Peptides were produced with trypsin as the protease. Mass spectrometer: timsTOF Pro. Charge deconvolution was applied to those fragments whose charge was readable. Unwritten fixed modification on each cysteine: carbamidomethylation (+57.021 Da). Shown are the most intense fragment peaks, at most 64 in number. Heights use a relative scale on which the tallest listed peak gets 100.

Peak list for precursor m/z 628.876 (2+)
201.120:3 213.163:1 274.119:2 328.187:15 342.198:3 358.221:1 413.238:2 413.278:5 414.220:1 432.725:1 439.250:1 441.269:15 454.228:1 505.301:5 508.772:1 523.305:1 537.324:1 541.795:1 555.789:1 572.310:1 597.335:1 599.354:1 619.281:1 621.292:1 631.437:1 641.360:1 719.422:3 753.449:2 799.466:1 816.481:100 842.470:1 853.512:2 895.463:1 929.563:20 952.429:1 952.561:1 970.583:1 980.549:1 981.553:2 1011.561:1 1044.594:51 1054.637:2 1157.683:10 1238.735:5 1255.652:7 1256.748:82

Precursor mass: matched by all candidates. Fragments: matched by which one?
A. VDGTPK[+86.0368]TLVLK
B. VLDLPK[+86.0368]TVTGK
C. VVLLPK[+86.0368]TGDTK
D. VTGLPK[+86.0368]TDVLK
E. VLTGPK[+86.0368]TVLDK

B; VLDLPK[+86.0368]TVTGK.

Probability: 90%
Assigned peaks:
213.163 → b2
328.187 → b3
413.238 → internal PK[+86.0368]T
413.278 → a4
441.269 → b4
505.301 → y5
719.422 → y6
799.466 → y7-NH3
816.481 → y7
853.512 → b7
929.563 → y8
952.561 → b8
1044.594 → y9
1157.683 → y10
1256.748 → precursor